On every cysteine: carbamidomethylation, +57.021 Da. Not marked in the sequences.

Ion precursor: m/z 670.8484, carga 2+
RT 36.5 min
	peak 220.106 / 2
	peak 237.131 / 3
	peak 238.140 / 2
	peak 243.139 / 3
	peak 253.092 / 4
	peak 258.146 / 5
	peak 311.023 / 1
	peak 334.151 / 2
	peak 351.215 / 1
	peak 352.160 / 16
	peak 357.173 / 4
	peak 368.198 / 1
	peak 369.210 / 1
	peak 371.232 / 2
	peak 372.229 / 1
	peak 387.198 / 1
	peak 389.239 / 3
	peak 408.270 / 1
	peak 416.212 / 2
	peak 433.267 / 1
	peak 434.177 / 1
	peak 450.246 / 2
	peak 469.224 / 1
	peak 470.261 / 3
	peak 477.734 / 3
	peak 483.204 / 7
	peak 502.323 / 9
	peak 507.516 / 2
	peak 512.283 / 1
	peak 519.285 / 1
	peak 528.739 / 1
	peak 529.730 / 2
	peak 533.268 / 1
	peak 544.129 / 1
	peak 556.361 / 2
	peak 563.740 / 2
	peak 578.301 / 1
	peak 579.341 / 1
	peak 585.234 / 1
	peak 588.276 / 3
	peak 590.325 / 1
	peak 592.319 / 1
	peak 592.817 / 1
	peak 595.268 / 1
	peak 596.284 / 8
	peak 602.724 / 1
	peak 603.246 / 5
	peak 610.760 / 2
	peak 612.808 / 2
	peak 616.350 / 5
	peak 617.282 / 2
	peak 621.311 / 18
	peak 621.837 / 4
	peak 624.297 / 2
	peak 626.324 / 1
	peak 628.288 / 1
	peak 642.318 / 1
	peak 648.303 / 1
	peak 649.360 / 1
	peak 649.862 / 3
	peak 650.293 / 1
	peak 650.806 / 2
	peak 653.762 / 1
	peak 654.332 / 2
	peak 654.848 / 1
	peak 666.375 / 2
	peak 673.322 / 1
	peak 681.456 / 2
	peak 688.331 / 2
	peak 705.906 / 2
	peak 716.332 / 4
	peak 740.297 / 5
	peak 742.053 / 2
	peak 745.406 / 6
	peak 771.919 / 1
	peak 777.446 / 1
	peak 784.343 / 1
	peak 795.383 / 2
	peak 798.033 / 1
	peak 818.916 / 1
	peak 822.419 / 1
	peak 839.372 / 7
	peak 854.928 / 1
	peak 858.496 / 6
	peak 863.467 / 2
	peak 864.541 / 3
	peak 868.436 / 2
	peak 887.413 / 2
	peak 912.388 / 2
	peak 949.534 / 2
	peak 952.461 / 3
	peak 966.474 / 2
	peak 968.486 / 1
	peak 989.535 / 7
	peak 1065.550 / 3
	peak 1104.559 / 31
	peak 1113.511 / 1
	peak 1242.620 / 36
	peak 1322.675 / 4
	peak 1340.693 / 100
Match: VHDMIQDLIEK, probability 99%
Molecular formula: C58H97N15O19S; Monoisotopic mass: 1339.6806 Da; Error: +1.2 ppm; Matched intensity: 58%; Cleavages seen: 8 of 10; Protein match: Quinone oxidoreductase (CCNA_01640, A0A0H3C737); Location: 271-281; Organism: Caulobacter vibrioides; Precursor neutral mass: 1339.682 Da
Fragment matches: 389.239: y3 | 502.323: y4 | 745.406: y6 | 858.496: y7 | 989.535: y8 | 1104.559: y9 | 621.311: y10 2+ | 237.131: b2 | 352.160: b3 | 483.204: b4 | 596.284: b5 | 839.372: b7 | 952.461: b8 | 1065.550: b9 | 533.268: b9 2+ | 258.146: y2-H2O | 371.232: y3-H2O | 612.808: y10-NH3 2+ | 334.151: b3-H2O | 1340.693: parent | 357.173: internal-IQD | 470.261: internal-IQDL

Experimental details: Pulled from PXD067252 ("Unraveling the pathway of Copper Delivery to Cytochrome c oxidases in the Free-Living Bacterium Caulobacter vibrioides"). The sample was sourced from Caulobacter vibrioides NA1000. Conditions of this sample: strain: NA1000; material: whole cells. The proteins were cleaved with trypsin. Acquisition was done on timsTOF Pro.